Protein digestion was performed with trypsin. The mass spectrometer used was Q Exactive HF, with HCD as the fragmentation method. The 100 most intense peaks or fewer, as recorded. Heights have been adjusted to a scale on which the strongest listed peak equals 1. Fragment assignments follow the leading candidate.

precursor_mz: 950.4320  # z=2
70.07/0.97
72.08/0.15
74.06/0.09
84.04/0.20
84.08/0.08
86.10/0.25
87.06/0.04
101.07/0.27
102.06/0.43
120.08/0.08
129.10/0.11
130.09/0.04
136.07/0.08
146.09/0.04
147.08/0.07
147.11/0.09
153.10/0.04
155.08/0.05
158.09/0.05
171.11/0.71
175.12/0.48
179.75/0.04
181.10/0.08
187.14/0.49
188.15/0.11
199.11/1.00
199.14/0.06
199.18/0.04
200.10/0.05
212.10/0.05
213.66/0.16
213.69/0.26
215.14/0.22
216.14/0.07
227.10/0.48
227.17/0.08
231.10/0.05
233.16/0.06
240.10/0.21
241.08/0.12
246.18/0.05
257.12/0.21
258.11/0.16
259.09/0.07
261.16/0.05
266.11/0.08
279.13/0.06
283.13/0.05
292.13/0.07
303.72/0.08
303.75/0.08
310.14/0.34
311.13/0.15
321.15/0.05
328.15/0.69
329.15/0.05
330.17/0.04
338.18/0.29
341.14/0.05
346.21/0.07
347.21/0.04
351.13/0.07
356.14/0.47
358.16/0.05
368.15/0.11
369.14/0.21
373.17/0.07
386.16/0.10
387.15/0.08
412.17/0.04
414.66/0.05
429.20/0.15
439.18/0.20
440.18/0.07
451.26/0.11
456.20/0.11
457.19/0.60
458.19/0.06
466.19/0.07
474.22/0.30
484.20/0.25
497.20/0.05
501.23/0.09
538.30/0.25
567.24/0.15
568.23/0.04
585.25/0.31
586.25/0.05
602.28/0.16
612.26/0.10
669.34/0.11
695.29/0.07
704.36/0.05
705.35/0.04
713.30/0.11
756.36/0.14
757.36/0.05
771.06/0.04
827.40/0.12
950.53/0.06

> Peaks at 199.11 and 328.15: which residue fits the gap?
The spacing comes out at 129.04. That corresponds to glutamate (E), residue mass 129.04.

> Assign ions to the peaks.
199.11,b2
70.07,Imm-P
171.11,a2
328.15,b3
457.19,b4
175.12,y1
227.10,internal-PE
356.14,internal-PEE
102.06,Imm-E
310.14,b3-H2O
585.25,b5
338.18,y2
101.07,Imm-Q
86.10,Imm-L/I
484.20,internal-PEEQ
538.30,y4
240.10,internal-EQ-H2O
369.14,internal-EEQ-H2O
257.12,internal-QQ
439.18,b4-H2O
84.04,Imm-E-H2O
258.11,internal-EQ
567.24,b5-H2O
429.20,a4
756.36,y6
827.40,y7
241.08,internal-EE-H2O
368.15,internal-EQQ-H2O
669.34,y5
451.26,y3
713.30,b6
612.26,internal-PEEQQ
386.16,internal-EQQ
74.06,a1
136.07,Imm-Y
181.10,b2-H2O
387.15,internal-EEQ
440.18,b4-H2O iso1
259.09,internal-EE
695.29,b6-H2O
458.19,b4 iso1
329.15,b3 iso1
586.25,b5 iso1
158.09,y1-NH3
321.15,y2-NH3
757.36,y6 iso1
200.10,internal-QA
231.10,internal-EE-CO
568.23,b5-NH3

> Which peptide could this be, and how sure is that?
TPEEQQAASMASMSLYR 0.99

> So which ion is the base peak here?
That peak, m/z 199.11, is b2: the first 2 residues (TP), charge 1+.